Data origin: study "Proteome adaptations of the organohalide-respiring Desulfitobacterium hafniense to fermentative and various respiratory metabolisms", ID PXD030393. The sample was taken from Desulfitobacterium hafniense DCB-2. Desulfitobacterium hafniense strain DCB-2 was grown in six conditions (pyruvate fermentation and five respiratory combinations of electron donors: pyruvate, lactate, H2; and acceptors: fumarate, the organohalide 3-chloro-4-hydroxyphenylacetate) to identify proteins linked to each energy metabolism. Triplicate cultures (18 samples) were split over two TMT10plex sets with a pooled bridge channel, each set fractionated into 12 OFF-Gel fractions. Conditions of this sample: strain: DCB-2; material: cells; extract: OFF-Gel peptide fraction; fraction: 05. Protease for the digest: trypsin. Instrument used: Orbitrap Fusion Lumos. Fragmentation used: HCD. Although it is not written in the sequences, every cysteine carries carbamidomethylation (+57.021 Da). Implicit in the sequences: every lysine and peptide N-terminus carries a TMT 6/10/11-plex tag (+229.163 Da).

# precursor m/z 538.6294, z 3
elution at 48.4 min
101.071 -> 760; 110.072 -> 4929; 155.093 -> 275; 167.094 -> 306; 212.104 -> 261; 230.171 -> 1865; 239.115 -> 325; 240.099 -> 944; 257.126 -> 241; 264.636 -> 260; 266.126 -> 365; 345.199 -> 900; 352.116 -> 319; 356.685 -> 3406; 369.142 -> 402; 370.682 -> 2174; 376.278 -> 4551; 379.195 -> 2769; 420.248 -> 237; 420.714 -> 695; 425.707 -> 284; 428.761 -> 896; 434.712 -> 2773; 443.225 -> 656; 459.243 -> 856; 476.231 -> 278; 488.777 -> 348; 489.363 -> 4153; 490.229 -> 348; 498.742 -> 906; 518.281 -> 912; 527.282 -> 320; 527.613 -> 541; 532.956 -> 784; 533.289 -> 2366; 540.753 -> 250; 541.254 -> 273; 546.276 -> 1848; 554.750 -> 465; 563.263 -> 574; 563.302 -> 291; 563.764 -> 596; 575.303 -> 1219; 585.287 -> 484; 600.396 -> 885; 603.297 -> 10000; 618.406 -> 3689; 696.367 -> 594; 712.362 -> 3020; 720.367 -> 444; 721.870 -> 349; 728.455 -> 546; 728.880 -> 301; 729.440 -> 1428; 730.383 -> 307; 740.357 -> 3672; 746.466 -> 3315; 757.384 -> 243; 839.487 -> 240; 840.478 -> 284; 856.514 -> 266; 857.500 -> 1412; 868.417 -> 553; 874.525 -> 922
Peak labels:
| m/z | ion |
|---|---|
| 101.071 | Imm-Q |
| 110.072 | Imm-H |
| 230.171 | cleaved tag |
| 257.126 | int(QQ) |
| 266.126 | int(HQ) |
| 345.199 | b1 |
| 370.682 | b5^2 |
| 376.278 | y1 |
| 425.707 | b6-H2O^2 |
| 428.761 | y5-H2O^2 |
| 434.712 | b6^2 |
| 459.243 | b2 |
| 489.363 | y2 |
| 490.229 | b7-NH3^2 |
| 498.742 | b7^2 |
| 518.281 | a3 |
| 532.956 | p-NH3^3 |
| 546.276 | b3 |
| 554.750 | b8-NH3^2 |
| 563.263 | b8^2 |
| 563.764 | b8^2 isotope |
| 575.303 | a4 |
| 585.287 | b4-H2O |
| 600.396 | y3-H2O |
| 603.297 | b4 |
| 618.406 | y3 |
| 712.362 | a5 |
| 728.455 | y4-H2O |
| 729.440 | y4-NH3 |
| 740.357 | b5 |
| 746.466 | y4 |
| 856.514 | y5-H2O |
| 857.500 | y5-NH3 |
| 868.417 | b6 |
| 874.525 | y5 |
Top hit: DNSGHQQELK
Est. probability: 99%
Modifications: only the fixed ones
Chemical formula: C62[13C]8H114N18[15N]2O23
Mass error: +5.5 ppm
Bond coverage: 9 of 9
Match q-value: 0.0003
Source protein: GHMP kinase (Dhaf_1308, B8G246)
Residues: 51-60
Neutral mass: 1612.866 Da